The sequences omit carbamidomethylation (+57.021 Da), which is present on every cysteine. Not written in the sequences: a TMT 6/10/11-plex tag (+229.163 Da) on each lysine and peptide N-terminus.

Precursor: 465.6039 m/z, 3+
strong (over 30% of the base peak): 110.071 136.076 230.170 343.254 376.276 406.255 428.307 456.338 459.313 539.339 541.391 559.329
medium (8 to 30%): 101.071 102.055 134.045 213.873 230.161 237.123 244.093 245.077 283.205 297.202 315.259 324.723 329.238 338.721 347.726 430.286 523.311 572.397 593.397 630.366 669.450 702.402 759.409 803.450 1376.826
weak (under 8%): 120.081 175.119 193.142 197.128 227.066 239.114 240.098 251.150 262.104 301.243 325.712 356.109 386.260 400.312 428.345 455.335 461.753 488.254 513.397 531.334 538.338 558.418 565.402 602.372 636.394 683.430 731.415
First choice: LSEAELM[Oxidation]K (prob. 99%)
Precursor mass error: +0.4 ppm
Explained intensity: 32%
Bonds covered: 7 of 7
Peak annotations: {"376.276": "y1", "230.170": "intact tag", "343.254": "b1", "559.329": "b3", "459.313": "y2-CH4SO", "759.409": "b5", "630.366": "b4", "523.311": "y2", "315.259": "a1", "572.397": "y3-CH4SO", "102.055": "imm(E)", "430.286": "b2", "531.334": "a3", "731.415": "a5", "602.372": "a4", "636.394": "y3"}

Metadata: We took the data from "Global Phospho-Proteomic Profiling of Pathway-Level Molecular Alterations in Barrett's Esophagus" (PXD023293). Biological source: Homo sapiens. Recorded for this sample: material: esophageal biopsy; multiplexed: Barrett's esophagus, paired adjacent normal and non-Barrett's control biopsies. Proteolysis: trypsin. Analysis was carried out on Q Exactive HF-X. Fragment m/z values are singly charged equivalents where a charge could be assigned, and as recorded otherwise.